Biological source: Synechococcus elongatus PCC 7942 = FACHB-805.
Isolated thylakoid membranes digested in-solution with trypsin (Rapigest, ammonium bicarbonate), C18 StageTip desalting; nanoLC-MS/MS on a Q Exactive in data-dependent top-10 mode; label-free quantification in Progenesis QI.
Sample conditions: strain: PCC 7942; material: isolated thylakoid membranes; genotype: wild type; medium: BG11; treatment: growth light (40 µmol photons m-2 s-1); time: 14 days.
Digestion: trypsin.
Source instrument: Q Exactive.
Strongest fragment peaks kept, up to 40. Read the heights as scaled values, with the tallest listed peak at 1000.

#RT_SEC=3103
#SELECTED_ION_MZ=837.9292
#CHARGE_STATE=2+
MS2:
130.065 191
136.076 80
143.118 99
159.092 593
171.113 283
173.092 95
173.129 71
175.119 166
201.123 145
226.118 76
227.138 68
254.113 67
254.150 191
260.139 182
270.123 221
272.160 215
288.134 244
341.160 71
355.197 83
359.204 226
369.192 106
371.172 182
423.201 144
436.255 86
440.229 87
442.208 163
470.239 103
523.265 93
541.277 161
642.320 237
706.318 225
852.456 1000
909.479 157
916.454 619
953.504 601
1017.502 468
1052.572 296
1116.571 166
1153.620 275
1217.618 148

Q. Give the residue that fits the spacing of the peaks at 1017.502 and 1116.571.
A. Taking the difference yields 99.069, in agreement with valine (V), residue mass 99.068.

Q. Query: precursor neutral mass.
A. Evaluating 2 × (m/z − 1.00728) gives 1673.844 Da.

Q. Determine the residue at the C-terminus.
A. Arginine, symbol R.

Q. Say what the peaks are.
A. 143.118 = a2; 159.092 = imm. W; 171.113 = b2; 173.092 = AT internal; 173.129 = TV-CO internal; 175.119 = y1; 201.123 = TV internal; 254.150 = b3-H2O; 260.139 = TW-CO internal; 270.123 = TW-H2O internal; 272.160 = b3; 288.134 = TW internal; 359.204 = y3-CH4SO; 423.201 = y3; 440.229 = b4-H2O; 541.277 = b5-H2O; 642.320 = y6-CH4SO; 706.318 = y6; 852.456 = y8-CH4SO; 916.454 = y8; 953.504 = y9-CH4SO; 1017.502 = y9; 1052.572 = y10-CH4SO; 1116.571 = y10; 1153.620 = y11-CH4SO; 1217.618 = y11

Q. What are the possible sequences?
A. {"VATWTVTPLPADM[+15.9949]TR": "very strong, 99%"}

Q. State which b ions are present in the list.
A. b2 and b3.

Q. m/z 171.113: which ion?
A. The peak at m/z 171.113 belongs to b2, i.e. the first 2 residues (VA), charge 1+.

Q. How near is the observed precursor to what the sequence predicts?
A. The error is -0.5 ppm, given a calculated m/z of 837.9296.

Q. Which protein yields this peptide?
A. Uncharacterized protein (Synpcc7942_0862, Q31PX7), residues 57 to 71.